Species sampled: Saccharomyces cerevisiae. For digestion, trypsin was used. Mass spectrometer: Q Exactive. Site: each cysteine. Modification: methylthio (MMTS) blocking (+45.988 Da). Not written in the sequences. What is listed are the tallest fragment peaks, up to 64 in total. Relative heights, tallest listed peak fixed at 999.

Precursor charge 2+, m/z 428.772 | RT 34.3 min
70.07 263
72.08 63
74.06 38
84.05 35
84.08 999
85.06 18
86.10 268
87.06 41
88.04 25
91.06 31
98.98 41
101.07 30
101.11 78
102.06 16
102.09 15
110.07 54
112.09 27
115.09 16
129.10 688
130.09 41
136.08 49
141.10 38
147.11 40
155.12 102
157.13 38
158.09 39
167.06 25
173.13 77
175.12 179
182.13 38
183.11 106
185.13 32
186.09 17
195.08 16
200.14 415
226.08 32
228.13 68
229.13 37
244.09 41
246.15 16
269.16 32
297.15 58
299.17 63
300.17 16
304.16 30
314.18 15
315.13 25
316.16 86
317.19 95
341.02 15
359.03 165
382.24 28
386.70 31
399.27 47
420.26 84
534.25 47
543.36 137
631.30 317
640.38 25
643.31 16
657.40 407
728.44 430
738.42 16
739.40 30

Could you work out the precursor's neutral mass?
855.529 Da, from (m/z − 1.00728) × 2.

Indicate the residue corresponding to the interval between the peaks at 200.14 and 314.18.
Gap: 114.04 | Match: asparagine (N) | Residue mass: 114.04

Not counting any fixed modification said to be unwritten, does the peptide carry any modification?
No, nothing to report.

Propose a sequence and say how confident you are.
KANIIAAR
Confidence: near certain

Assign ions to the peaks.
immonium K-17 at 84.08 | immonium L/I at 86.10 | immonium N at 87.06 | a1 at 101.11 | immonium R-17 at 112.09 | y1-17 at 158.09 | y1 at 175.12 | b2-18 at 182.13 | b2-17 at 183.11 | b2 at 200.14 | y2-17 at 229.13 | y2 at 246.15 | b3-17 at 297.15 | internal ANI at 299.17 | y3-17 at 300.17 | b3 at 314.18 | y3 at 317.19 | p-17^2 at 420.26 | y5 at 543.36 | y6-17 at 640.38 | y6 at 657.40 | y7 at 728.44

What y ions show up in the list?
y1, y2, y3, y5, y6 and y7.